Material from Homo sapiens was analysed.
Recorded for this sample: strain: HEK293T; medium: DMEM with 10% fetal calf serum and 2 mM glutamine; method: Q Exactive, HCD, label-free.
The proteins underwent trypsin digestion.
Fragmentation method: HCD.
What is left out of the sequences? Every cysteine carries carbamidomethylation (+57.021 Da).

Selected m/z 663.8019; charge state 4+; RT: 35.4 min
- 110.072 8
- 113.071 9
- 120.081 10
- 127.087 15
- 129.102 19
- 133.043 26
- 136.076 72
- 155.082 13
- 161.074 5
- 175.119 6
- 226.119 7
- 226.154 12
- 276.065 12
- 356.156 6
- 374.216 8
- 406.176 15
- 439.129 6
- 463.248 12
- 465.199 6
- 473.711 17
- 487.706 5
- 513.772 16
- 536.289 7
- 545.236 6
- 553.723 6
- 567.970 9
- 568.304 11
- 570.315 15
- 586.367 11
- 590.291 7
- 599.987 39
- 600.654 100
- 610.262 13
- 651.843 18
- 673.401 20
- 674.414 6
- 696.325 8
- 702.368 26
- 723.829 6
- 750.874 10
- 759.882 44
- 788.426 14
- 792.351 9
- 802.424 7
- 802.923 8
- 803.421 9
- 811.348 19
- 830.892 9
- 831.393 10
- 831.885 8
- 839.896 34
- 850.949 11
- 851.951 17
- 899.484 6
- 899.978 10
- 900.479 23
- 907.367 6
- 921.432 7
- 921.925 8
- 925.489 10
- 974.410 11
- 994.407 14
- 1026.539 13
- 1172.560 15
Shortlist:
1. PKFYCDYCDTYLTHDSPSVRK (confidence 99%)
Mods: only the fixed ones; Molecular formula: C117H170N30O37S2; Calculated monoisotopic mass: 2651.1785 Da; Precursor mass error: +0.0 ppm; Matched intensity: 53%; Bonds covered: 14 of 20; Protein's organism: Homo sapiens
Fragment assignments: y5 586.367 | y6 673.401 | y7 788.426 | y8 925.489 | y8^2+ 463.248 | y9 1026.539 | y9^2+ 513.772 | y10^2+ 570.315 | y11^2+ 651.843 | y12^2+ 702.368 | y13^2+ 759.882 | y14^2+ 839.896 | y15^2+ 921.432 | b2 226.154 | b4 536.289 | b5 696.325 | b6 811.348 | b6^2+ 406.176 | b7 974.410 | b7^2+ 487.706 | y1-H2O 129.102 | y13-H2O^2+ 750.874 | y14-H2O^2+ 830.892 | y14-NH3^2+ 831.393 | internal-CD 276.065 | internal-YCD 439.129 | immonium H 110.072 | immonium F 120.081 | immonium C(cam) 133.043 | immonium Y 136.076